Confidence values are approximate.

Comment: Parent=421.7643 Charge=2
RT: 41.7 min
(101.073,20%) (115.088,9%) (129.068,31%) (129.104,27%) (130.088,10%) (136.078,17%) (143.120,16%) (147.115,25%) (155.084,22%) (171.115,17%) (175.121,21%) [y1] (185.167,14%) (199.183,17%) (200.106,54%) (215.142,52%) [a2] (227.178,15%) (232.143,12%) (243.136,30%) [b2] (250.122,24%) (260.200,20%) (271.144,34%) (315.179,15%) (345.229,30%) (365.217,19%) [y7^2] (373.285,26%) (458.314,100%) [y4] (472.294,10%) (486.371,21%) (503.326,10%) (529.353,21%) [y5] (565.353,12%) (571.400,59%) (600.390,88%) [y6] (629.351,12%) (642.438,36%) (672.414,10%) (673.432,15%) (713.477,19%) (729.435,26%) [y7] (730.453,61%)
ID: LEAAGLIR
Confidence: firm
Mods: none
Error: +14.1 ppm
Share of listed intensity explained: 33%
Cleavages seen: 5 of 7
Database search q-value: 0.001
Measured neutral mass: 841.514 Da
Residues whose order the peaks leave open: G5-I7
Looks chimeric with: GAAAIIIGR [z=2] - 129.068 is b2 | 200.106 is b3 | 232.143 is y2 | 271.144 is b4 | 345.229 is y3 | 571.400 is y5 | 642.438 is y6 | 713.477 is y7

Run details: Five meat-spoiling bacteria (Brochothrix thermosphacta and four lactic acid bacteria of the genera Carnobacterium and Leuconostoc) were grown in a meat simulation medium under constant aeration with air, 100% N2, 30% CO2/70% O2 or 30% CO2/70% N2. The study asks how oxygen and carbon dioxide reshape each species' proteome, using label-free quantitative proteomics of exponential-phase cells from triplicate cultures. Sample details: material: bacterial cells; medium: meat simulation medium; time: exponential growth phase. Digestion protease: trypsin. Acquired on Q Exactive HF-X with HCD.